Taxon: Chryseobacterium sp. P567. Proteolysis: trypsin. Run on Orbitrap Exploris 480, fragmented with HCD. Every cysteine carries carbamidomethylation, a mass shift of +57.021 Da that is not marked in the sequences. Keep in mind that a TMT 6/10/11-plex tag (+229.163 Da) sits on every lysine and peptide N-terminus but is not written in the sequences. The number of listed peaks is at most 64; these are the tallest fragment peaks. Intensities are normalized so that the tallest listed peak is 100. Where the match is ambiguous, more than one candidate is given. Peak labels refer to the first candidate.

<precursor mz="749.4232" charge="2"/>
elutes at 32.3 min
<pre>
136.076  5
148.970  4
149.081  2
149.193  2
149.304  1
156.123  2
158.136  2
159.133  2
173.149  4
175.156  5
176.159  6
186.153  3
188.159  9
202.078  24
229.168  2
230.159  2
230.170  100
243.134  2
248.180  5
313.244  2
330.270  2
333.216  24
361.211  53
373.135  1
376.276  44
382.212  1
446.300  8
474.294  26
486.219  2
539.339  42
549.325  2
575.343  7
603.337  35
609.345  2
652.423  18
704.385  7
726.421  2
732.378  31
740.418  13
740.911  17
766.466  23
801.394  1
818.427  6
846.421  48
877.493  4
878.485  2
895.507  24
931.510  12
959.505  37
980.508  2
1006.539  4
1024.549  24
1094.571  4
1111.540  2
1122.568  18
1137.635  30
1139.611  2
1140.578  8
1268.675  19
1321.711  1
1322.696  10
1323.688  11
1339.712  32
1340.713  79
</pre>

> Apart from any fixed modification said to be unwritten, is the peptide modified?
Negative.

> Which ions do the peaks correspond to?
376.276 (y1 +K), 539.339 (y2 +Y), 652.423 (y3 +L), 766.466 (y4 +N), 895.507 (y5 +E), 1024.549 (y6 +E), 1137.635 (y7 +L), 361.211 (b1 +M), 474.294 (b2 +L), 603.337 (b3 +E), 732.378 (b4 +E), 846.421 (b5 +N), 959.505 (b6 +L), 1122.568 (b7 +Y), 877.493 (y5-H2O), 878.485 (y5-NH3), 1006.539 (y6-H2O), 333.216 (a1), 446.300 (a2), 575.343 (a3), 704.385 (a4), 818.427 (a5), 931.510 (a6), 1094.571 (a7), 740.418 (precursor-H2O++), 740.911 (precursor-NH3++), 243.134 (internal-LE), 373.135 (internal-EEN), 486.219 (internal-LEEN), 136.076 (Imm-Y), 230.170 (intact tag)

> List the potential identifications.
MLEENLYK (almost certain, 99%)